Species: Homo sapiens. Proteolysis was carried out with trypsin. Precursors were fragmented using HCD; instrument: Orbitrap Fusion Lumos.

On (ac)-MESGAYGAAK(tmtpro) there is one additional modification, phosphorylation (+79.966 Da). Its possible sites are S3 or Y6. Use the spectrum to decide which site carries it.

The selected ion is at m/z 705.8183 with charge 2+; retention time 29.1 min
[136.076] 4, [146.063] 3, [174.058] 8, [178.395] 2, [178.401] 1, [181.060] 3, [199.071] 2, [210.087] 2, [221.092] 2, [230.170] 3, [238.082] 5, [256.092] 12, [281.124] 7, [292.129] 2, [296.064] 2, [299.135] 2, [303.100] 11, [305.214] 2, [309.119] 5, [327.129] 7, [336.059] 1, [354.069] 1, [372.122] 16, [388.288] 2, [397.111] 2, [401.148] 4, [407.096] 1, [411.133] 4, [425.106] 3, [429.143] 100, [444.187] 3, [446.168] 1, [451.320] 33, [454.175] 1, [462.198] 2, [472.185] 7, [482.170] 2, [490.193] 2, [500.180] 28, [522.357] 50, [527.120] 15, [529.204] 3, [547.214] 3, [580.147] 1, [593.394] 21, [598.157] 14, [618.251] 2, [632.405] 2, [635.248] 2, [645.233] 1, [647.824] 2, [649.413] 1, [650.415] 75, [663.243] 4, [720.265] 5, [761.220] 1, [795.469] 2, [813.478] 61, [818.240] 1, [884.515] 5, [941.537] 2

The modification is located at S3, i.e. (ac)-MES(ph)GAYGAAK(tmtpro). Fits S3, not Y6: b4 at 527.120, b5 at 598.157 and y5 at 813.478.

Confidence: 99%
Peak annotations: {"b4-H3PO4": 429.14, "y4": 650.42, "y5": 813.48, "y2": 522.36, "y1": 451.32, "b5-H3PO4": 500.18, "y3": 593.39, "b3-H3PO4": 372.12, "b4": 527.12, "b5": 598.16, "b2": 303.10, "b1": 174.06, "y6": 884.52, "b7-H3PO4": 720.27, "immonium Y": 136.08, "b6-H3PO4": 663.24, "a1": 146.06, "int ES(ph)GA": 425.11, "intact tag": 305.21, "int S(ph)GA": 296.06, "int GAY": 292.13, "y7": 941.54, "int YG": 221.09, "y4-H2O": 632.41, "int ES(ph)G": 354.07, "b6": 761.22, "b7": 818.24, "int ES(ph)G-H2O": 336.06, "b5-H2O": 580.15}